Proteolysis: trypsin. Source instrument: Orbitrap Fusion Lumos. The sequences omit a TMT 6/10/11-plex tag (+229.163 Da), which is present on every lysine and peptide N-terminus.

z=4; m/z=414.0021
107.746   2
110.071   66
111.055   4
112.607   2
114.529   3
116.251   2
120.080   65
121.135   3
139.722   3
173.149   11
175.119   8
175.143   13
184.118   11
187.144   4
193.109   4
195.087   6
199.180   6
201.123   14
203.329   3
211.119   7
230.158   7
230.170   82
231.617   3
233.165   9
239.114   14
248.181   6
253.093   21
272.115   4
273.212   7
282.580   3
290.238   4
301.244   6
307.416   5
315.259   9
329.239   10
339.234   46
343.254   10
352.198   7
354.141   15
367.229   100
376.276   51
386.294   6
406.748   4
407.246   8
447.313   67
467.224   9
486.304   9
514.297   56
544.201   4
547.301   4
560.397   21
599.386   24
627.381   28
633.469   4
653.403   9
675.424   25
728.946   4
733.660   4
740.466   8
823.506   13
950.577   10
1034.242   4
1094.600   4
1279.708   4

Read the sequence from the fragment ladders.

The precursor ion at m/z 414.0021 carries charge 4+, so its neutral mass is 1651.979 Da.

Here is the y series, read from the C-terminus and starting from water plus a proton (19.018):
y1 376.276: +357.258 = K(+229.16)
y2 447.313: +71.037 = A
y3 560.397: +113.084 = L/I
y4 675.424: +115.027 = D
Remaining mass between the last y ion and MH+: 977.56 = an open gap

b series, N-terminal residue first, counted from a proton (1.007):
b1 367.229: +366.222 = H with the terminal +229.16
b2 514.297: +147.068 = F
b3 627.381: +113.084 = L/I
b4 740.466: +113.085 = L/I

Joining the ladders at b 740.466 and y 675.424: 238.10 = a gap that could be H + T

Putting the steps together: HFLL[238.10]DLAK. This is not a full sequence. L stands for leucine or isoleucine, which have the same mass.

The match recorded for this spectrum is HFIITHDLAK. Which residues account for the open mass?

The gap of 238.10 is TH, calculated 238.107.
The whole peptide comes to 1651.982 Da, against 1651.979 measured.

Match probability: 0.99
Peaks accounted for: 367.229 -> b1 | 230.170 -> cleaved tag | 447.313 -> y2 | 110.071 -> Imm-H | 120.080 -> Imm-F | 514.297 -> b2 | 376.276 -> y1 | 339.234 -> a1 | 627.381 -> b3 | 675.424 -> y4 | 599.386 -> a3 | 253.093 -> int HD | 560.397 -> y3 | 354.141 -> int THD | 239.114 -> int TH | 823.506 -> b5-H2O | 184.118 -> b1++ | 467.224 -> int ITHD | 486.304 -> a2 | 740.466 -> b4 | 211.119 -> int TH-CO | 352.198 -> int ITH | 547.301 -> b7++ | 406.748 -> y5++